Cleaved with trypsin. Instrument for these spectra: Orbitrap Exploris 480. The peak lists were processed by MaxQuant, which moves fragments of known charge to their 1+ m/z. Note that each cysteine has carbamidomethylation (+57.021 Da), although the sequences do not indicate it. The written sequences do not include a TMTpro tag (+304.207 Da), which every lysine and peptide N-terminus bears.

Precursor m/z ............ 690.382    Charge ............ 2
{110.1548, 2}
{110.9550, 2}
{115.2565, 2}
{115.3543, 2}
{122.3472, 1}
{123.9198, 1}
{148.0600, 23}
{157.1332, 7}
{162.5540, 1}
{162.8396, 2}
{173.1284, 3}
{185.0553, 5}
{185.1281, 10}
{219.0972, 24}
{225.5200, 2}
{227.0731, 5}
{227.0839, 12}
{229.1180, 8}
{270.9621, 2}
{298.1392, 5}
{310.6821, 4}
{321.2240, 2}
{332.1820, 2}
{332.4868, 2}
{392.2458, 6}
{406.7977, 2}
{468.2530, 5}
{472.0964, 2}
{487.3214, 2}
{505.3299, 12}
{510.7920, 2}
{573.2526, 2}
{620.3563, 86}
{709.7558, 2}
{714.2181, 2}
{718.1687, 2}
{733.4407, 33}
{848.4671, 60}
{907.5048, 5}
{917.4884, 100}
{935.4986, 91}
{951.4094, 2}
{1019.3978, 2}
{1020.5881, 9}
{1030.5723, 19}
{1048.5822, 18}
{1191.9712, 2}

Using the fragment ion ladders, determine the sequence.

The precursor m/z of 690.382 at charge 2+ translates to a neutral mass of 1378.749 Da.

Beginning at water plus a proton (19.018), read the y ions from the C-terminus:
y1 148.0600: +129.0422 = E
y2 219.0972: +71.0372 = A
y3 332.1820: +113.0848 = L/I
The gap from the last y ion to the whole peptide (MH+) is 1047.57, which corresponds to an unresolved gap

Reading from the N-terminal end, the b series starts at a proton (1.007):
b1 392.2458: +391.2385 = S with the terminal +304.21
b2 505.3299: +113.0841 = L/I
b3 620.3563: +115.0264 = D
b4 733.4407: +113.0844 = L/I
b5 848.4671: +115.0264 = D
b6 935.4986: +87.0315 = S
b7 1048.5822: +113.0836 = L/I
MH+ less water exceeds the last b ion by 313.16, corresponding to an unresolved gap

Record: peptide SLDLDSIIAE, matched; mass 1378.752 Da, calculated. The mass differences alone cannot distinguish L from I.

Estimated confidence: 0.99
Annotation:
| m/z | ion |
|---|---|
| 148.06 | y1 |
| 157.13 | int(IA-28) |
| 185.13 | int(IA) |
| 219.10 | y2 |
| 229.12 | int(LD) |
| 332.18 | y3 |
| 392.25 | b1 |
| 487.32 | b2-18 |
| 505.33 | b2 |
| 620.36 | b3 |
| 733.44 | b4 |
| 848.47 | b5 |
| 907.50 | a6 |
| 917.49 | b6-18 |
| 935.50 | b6 |
| 1020.59 | a7 |
| 1030.57 | b7-18 |
| 1048.58 | b7 |